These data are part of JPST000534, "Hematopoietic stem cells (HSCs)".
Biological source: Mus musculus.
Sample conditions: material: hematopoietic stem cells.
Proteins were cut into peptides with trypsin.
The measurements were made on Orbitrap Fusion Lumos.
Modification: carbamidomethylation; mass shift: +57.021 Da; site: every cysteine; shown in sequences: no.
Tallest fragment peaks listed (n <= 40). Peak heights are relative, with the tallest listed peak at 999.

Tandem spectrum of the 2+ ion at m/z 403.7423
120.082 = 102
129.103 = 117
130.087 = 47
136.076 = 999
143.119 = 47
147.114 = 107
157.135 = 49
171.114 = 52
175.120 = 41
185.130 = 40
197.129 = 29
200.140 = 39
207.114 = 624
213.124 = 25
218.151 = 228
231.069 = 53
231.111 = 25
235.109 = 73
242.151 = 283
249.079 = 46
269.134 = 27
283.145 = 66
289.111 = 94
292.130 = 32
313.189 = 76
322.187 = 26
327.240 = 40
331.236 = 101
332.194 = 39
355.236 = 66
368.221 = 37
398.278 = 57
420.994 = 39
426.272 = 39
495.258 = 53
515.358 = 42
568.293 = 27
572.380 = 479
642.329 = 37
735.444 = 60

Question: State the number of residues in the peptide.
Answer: Residues: 8.

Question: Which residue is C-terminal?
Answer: Lysine (K)

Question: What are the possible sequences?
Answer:
#1 AYGLALAK (near certain)

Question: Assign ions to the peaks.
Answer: 129.103 (y(1)-18) | 130.087 (y(1)-17) | 136.076 (Imm-Y) | 143.119 (internal GL-28) | 147.114 (y(1)) | 157.135 (internal LA-28) | 171.114 (internal GL) | 185.130 (internal LA) | 200.140 (y(2)-18) | 207.114 (a(2)) | 218.151 (y(2)) | 235.109 (b(2)) | 242.151 (internal GLA) | 292.130 (b(3)) | 331.236 (y(3)) | 355.236 (internal GLAL) | 515.358 (y(5)) | 572.380 (y(6)) | 735.444 (y(7))

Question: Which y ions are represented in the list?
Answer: y1, y2, y3, y5, y6 and y7.

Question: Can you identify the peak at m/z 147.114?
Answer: m/z 147.114 is assigned as y(1), that is, the last residue (K), charge 1+.

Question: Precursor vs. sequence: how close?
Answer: Error in ppm: +0.3 (calculated m/z 403.7422).

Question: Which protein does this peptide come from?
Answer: Transketolase-like protein 2 (Tktl2, Q9D4D4), residues 325 to 332 (not unique: other genes encoding it, 1).